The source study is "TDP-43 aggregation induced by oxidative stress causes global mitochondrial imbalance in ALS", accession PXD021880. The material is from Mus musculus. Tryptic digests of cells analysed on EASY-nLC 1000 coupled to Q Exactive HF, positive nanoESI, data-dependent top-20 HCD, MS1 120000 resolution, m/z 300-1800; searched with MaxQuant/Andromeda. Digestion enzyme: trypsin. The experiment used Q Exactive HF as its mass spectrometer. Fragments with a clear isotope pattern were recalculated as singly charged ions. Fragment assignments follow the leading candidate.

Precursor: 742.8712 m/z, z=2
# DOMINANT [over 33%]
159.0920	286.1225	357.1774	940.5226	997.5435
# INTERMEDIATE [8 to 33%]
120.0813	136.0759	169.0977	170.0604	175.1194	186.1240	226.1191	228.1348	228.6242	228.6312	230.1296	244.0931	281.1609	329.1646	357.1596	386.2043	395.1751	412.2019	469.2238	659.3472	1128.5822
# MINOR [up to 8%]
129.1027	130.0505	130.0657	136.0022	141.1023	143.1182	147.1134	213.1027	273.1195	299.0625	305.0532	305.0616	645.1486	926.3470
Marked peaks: 175.1194: y1, 659.3472: y6, 940.5226: y9, 997.5435: y10, 1128.5822: y11, 286.1225: b3, 357.1596: b4, 329.1646: a4, 226.1191: internal GPA, 357.1774: internal GIE(+57.02)
Possible sequences:
#1 MGPAMGPALGAGIE(+57.02)R | speculative
Observed mass: 1483.728 Da